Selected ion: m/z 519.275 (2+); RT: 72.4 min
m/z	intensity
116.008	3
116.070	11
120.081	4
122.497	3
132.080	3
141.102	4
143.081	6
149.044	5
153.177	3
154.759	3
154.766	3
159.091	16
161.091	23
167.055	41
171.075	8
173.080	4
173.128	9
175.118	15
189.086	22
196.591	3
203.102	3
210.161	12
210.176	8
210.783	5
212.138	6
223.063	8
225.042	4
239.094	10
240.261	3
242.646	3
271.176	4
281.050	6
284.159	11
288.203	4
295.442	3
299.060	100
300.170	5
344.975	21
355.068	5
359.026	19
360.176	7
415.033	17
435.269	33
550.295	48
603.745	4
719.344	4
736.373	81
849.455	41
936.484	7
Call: TSLWDFIR
ID confidence: very high, 99%
Chemical formula: C49H72N12O13
Cleavages seen: 7 of 7
Source protein: Uncharacterized protein LOC116290940 isoform X2 (LOC116290940, A0A6P8HMQ2)
Position in protein: 763-770
Neutral mass: 1036.535 Da
Residues whose order the peaks leave open: none
Peak assignments: 736.373 y5, 550.295 y4, 849.455 y6, 435.269 y3, 161.091 a2, 189.086 b2, 159.091 immonium W, 175.118 y1, 284.159 b3-H2O, 171.075 b2-H2O, 936.484 y7, 360.176 y5-NH3²⁺, 300.170 int(LW), 271.176 y2-NH3, 288.203 y2, 719.344 y5-NH3, 120.081 immonium F

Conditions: Material from Actinia fragacea was analysed. Sample conditions: extract: SDT buffer protein extract, trypsin digest. The digestion used trypsin. Recorded on Q Exactive HF.